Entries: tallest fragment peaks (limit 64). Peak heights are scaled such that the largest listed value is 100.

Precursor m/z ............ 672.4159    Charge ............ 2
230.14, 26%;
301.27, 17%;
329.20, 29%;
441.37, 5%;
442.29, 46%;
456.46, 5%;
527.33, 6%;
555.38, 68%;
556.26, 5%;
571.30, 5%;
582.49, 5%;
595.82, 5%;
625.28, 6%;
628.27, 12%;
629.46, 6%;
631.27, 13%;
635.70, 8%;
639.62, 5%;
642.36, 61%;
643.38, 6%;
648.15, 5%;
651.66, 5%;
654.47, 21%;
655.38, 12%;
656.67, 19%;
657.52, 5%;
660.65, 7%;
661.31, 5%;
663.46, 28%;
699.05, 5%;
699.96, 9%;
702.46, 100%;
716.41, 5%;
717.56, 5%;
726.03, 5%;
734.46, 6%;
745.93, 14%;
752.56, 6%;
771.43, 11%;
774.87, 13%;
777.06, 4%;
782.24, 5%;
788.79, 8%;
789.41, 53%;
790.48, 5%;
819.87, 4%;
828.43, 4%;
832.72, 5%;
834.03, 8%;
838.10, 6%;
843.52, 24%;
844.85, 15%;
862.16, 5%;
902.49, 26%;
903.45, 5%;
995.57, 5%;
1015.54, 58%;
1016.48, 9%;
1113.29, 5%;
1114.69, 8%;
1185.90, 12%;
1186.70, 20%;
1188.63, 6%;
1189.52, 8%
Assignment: [TMT6plex]-VLLFPPVSSR
Confidence in the match: 0.99
Not ruled out: none in contention
Share of listed intensity explained: 58%
Bond coverage: 5 of 9
From protein: R3H and coiled-coil domain-containing protein 1 (R3hcc1, Q8BSI6)
Location: 38-47
Order not fixed by the main ion series: P5-V7, S8-R10
Peak labels:
230.14, 26% (?);
301.27, 17% (a1);
329.20, 29% (b1);
441.37, 5% (?);
442.29, 46% (b2);
456.46, 5% (?);
527.33, 6% (?);
555.38, 68% (b3);
556.26, 5% (b3 M+1);
571.30, 5% (?);
582.49, 5% (?);
595.82, 5% (?);
625.28, 6% (y6-NH3);
628.27, 12% (?);
629.46, 6% (?);
631.27, 13% (?);
635.70, 8% (?);
639.62, 5% (?);
642.36, 61% (y6);
643.38, 6% (y6 M+1);
648.15, 5% (?);
651.66, 5% (?);
654.47, 21% (?);
655.38, 12% (?);
656.67, 19% (?);
657.52, 5% (?);
660.65, 7% (?);
661.31, 5% (?);
663.46, 28% (p-H2O(2+));
699.05, 5% (?);
699.96, 9% (?);
702.46, 100% (b4);
716.41, 5% (?);
717.56, 5% (?);
726.03, 5% (?);
734.46, 6% (?);
745.93, 14% (?);
752.56, 6% (?);
771.43, 11% (y7-H2O);
774.87, 13% (?);
777.06, 4% (?);
782.24, 5% (?);
788.79, 8% (?);
789.41, 53% (y7);
790.48, 5% (y7 M+1);
819.87, 4% (?);
828.43, 4% (?);
832.72, 5% (?);
834.03, 8% (?);
838.10, 6% (?);
843.52, 24% (?);
844.85, 15% (?);
862.16, 5% (?);
902.49, 26% (y8);
903.45, 5% (y8 M+1);
995.57, 5% (b7);
1015.54, 58% (y9);
1016.48, 9% (y9 M+1);
1113.29, 5% (?);
1114.69, 8% (?);
1185.90, 12% (?);
1186.70, 20% (?);
1188.63, 6% (?);
1189.52, 8% (?)

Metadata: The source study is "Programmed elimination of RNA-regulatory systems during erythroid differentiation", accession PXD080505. The study's record names Homo sapiens and Mus musculus. For digestion, trypsin was used. Ion dissociation was performed by CID. The fragment scans are low resolution (about ±0.5 m/z).